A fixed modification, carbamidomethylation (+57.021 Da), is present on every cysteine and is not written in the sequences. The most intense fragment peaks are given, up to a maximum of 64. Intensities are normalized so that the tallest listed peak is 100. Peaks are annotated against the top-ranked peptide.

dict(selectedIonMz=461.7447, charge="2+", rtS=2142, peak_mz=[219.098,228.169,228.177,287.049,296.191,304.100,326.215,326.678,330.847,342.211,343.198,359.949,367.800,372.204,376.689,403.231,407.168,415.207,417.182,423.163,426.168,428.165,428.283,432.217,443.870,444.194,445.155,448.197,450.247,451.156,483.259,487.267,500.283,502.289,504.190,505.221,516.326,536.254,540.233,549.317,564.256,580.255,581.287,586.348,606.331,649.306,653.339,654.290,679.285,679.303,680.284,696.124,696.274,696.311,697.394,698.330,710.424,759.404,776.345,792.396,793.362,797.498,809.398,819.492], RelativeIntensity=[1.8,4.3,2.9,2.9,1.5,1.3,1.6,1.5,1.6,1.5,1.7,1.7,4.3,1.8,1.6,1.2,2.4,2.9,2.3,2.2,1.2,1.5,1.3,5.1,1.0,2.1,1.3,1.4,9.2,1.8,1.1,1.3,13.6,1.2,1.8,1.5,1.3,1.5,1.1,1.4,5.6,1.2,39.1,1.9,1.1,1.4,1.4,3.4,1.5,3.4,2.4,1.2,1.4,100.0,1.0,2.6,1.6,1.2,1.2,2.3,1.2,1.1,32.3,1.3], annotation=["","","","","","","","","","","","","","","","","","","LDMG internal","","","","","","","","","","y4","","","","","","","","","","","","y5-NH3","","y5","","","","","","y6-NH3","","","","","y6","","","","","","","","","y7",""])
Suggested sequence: ILDMGFAR (confidence 0.99)
Mods: none; Precursor error: +0.7 ppm; Backbone bonds with an ion: 4 of 7; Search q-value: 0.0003; Organism: Caulobacter vibrioides; Observed mass: 921.475 Da

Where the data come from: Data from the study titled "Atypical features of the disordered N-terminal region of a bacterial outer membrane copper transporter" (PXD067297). Source organism: Caulobacter vibrioides NA1000. Sample conditions: strain: NA1000; medium: PYE. Protein digestion was performed with trypsin. Data acquired on timsTOF Pro.